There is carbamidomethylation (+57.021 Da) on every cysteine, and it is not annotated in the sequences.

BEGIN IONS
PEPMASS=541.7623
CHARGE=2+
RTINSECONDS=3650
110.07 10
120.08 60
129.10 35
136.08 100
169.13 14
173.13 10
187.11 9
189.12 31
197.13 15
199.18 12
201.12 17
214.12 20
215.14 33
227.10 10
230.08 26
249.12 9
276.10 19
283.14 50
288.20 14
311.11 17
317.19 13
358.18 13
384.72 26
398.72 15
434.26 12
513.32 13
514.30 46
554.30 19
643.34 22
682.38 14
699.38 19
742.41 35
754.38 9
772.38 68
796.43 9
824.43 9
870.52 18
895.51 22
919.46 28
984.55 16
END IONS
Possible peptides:
- YFEEPELR: 99%
PTMs: none; Chemical formula: C50H71N11O16; Error: +1.9 ppm; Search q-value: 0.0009; Protein match: Cleavage and polyadenylation specificity factor subunit 1 (cpsf1, A0A0R4IC37); Species: Danio rerio; Peptide ends: one end was not made by the enzyme; Order taken from the database: P5-E6, L7-R8
Annotation:
imm(F) 120.08
imm(Y) 136.08
internal-EP 227.10
a_2+ 283.14
y_2+ 288.20
y_4+ 514.30
y_5+ 643.34
y_6-H2O+ 754.38
y_6+ 772.38
y_7+ 919.46

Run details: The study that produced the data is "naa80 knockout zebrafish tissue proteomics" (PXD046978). In terms of species, the sample is from Danio rerio. Experimental condition: material: gut; genotype: wild type. The digest was prepared with trypsin. The mass spectrometer used was Orbitrap Exploris 480, with HCD as the fragmentation method.